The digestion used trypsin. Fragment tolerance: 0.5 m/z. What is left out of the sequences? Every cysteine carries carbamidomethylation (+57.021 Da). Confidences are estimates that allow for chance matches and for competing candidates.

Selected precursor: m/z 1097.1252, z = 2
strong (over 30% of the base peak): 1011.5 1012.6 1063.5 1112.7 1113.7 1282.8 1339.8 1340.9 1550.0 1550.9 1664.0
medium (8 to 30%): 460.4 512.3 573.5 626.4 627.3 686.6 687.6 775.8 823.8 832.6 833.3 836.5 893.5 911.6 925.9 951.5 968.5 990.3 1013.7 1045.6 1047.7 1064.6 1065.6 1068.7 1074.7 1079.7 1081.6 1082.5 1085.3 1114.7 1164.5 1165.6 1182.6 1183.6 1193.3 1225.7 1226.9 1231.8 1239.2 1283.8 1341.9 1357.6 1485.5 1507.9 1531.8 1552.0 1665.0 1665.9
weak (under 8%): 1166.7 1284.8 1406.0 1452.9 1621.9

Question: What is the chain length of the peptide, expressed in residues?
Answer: Residues: 21.

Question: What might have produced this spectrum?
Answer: TLESVNPLGGLTPLDILTAIR (0.99)

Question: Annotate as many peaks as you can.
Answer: 460.4 -> y4+; 512.3 -> b5-H2O+; 573.5 -> y5+; 626.4 -> b6-H2O+; 627.3 -> b6-NH3+; 832.6 -> y16++; 836.5 -> b8-H2O+; 893.5 -> b9-H2O+; 911.6 -> b9+; 951.5 -> b10-NH3+; 968.5 -> b10+; 990.3 -> y19++; 1011.5 -> y9+; 1012.6 -> y9+ 13C; 1063.5 -> b11-H2O+; 1081.6 -> b11+; 1082.5 -> b11+ 13C; 1112.7 -> y10+; 1113.7 -> y10+ 13C; 1164.5 -> b12-H2O+; 1182.6 -> b12+; 1183.6 -> b12+ 13C; 1225.7 -> y11+; 1226.9 -> y11+ 13C; 1282.8 -> y12+; 1283.8 -> y12+ 13C; 1339.8 -> y13+; 1340.9 -> y13+ 13C; 1452.9 -> y14+; 1550.0 -> y15+; 1550.9 -> y15+ 13C; 1664.0 -> y16+; 1665.0 -> y16+ 13C

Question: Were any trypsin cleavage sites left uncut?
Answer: None.

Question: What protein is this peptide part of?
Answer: dynamin GTPase (CGI_10003697, K1QY12), residues 377 to 397.

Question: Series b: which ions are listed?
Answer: b9, b10, b11 and b12.